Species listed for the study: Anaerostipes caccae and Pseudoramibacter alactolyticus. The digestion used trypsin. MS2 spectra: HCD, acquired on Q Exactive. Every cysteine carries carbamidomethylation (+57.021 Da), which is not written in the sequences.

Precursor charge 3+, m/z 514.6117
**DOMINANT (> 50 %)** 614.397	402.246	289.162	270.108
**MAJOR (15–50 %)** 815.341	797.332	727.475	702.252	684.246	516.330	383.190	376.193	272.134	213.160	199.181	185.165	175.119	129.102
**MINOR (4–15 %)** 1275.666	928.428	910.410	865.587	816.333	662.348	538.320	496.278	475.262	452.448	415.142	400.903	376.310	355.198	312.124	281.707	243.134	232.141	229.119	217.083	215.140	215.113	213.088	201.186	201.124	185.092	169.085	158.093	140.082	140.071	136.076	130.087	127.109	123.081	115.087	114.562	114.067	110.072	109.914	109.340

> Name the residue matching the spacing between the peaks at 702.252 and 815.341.
With a residue mass of 113.084, leucine or isoleucine (L/I) matches the gap of 113.089.

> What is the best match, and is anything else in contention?
ETSDPGDIIVLLGGR - very strong

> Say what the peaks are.
y6 = 614.397; y3 = 289.162; y4 = 402.246; internal DPG = 270.108; b8 = 815.341; internal PGDI = 383.190; y7 = 727.475; b7 = 702.252; y1 = 175.119; internal IV = 213.160; b7-18 = 684.246; y3-17 = 272.134; b8-18 = 797.332; internal IV-28 = 185.165; y1-17 = 158.093; internal PGDII = 496.278; internal DI-28 = 201.124; b9 = 928.428; b4-18 = 415.142; b9-18 = 910.410; y2 = 232.141; y2-17 = 215.113; internal DI = 229.119; b2-18 = 213.088

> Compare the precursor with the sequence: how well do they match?
The calculated m/z comes out at 514.6105, for an error of +2.3 ppm.

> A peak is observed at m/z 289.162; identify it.
What appears at m/z 289.162 is y3, namely the last 3 residues (GGR), charge 1+.

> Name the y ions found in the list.
y1, y2, y3, y4, y6 and y7.